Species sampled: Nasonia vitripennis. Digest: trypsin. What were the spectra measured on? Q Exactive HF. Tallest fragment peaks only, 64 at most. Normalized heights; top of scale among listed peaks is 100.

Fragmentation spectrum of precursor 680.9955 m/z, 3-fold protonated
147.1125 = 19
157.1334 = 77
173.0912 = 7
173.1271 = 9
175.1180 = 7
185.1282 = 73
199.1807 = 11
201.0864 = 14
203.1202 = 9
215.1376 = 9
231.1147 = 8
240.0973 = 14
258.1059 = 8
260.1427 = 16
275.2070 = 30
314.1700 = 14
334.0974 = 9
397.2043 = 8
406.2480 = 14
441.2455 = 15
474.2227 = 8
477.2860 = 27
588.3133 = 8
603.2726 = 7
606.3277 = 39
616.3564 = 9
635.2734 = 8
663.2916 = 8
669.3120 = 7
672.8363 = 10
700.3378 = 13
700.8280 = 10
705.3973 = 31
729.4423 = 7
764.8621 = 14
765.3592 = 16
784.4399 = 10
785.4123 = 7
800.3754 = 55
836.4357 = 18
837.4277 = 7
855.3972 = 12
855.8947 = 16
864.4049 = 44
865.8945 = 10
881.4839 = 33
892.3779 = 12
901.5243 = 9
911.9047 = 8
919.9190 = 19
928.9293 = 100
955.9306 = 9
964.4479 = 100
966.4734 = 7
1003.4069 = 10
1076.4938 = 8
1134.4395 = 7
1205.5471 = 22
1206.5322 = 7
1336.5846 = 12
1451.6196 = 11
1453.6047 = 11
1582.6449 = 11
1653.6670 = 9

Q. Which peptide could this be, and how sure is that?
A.
1. LAEQAERYDEMVEAMKK, 99%

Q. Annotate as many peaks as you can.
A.
y1+	147.1125
a2+	157.1334
int(AE-CO)	173.0912
b2+	185.1282
int(AE)	201.0864
int(MV-CO)	203.1202
int(MV)	231.1147
int(EQ-H2O)	240.0973
int(EQ)	258.1059
int(MK)	260.1427
y2+	275.2070
b3+	314.1700
y3+	406.2480
y4+	477.2860
y5-H2O+	588.3133
b10++	603.2726
y5+	606.3277
y11++	700.3378
y6+	705.3973
y12++	764.8621
y12++ isotope	765.3592
y13++	800.3754
y7+	836.4357
y14-H2O++	855.3972
y14-NH3++	855.8947
y14++	864.4049
y15-H2O++	919.9190
y15++	928.9293
y16-NH3++	955.9306
y16++	964.4479
b9+	1076.4938
b10+	1205.5471
b11+	1336.5846

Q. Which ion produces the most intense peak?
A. Peak at m/z 964.4479, assigned y16++: the last 16 residues (AEQAERYDEMVEAMKK), charge 2+.

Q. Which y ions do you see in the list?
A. y1, y2, y3, y4, y5, y6, y7, y11, y12, y13, y14, y15 and y16.

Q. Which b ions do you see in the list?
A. b2, b3, b9, b10 and b11.

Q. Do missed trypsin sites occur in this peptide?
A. 2 in total, after R7 and K16.